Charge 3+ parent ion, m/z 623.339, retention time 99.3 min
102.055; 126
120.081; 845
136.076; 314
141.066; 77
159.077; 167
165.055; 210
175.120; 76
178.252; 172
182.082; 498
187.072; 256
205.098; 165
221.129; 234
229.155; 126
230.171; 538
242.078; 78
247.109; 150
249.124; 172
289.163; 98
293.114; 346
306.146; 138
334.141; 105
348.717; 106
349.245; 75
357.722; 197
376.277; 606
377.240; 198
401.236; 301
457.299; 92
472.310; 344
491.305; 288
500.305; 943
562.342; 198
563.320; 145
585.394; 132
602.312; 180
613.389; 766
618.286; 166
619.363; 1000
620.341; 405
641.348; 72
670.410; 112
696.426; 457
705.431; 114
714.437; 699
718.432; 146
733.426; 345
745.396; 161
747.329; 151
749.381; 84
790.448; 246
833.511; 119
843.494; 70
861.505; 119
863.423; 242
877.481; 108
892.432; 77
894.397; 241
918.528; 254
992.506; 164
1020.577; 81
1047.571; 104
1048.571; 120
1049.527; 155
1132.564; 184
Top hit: [+229.1629]-FWGLGSDGTVGAN[+0.9840]K[+229.1629] (prob. 99%)
Mods: a TMT 6/10/11-plex tag on the N-terminus, deamidation on N13 and a TMT 6/10/11-plex tag on K14; Elemental formula: C79[13C]8H132N18[15N]2O25; Backbone bonds with an ion: 13 of 13; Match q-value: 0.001; Order not shown by the fragments: none
Ion assignments: imm. F (120.081), tag ion (230.171), a1+ (349.245), y1+ (376.277), b1+ (377.240), y6-H2O++ (401.236), y2+ (491.305), y3+ (562.342), b2+ (563.320), y4+ (619.363), b3+ (620.341), a4+ (705.431), y5+ (718.432), b4+ (733.426), b5+ (790.448), b6+ (877.481), b7+ (992.506), b8+ (1049.527), b9-H2O+ (1132.564)

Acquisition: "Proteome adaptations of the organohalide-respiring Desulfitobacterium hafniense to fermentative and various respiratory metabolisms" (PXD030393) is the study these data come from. The sample originates from Desulfitobacterium hafniense DCB-2. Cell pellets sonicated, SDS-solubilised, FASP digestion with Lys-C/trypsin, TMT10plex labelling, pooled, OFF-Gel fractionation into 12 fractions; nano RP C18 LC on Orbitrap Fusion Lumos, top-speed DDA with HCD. Digestion of the proteins employed trypsin. Instrument: Orbitrap Fusion Lumos, HCD.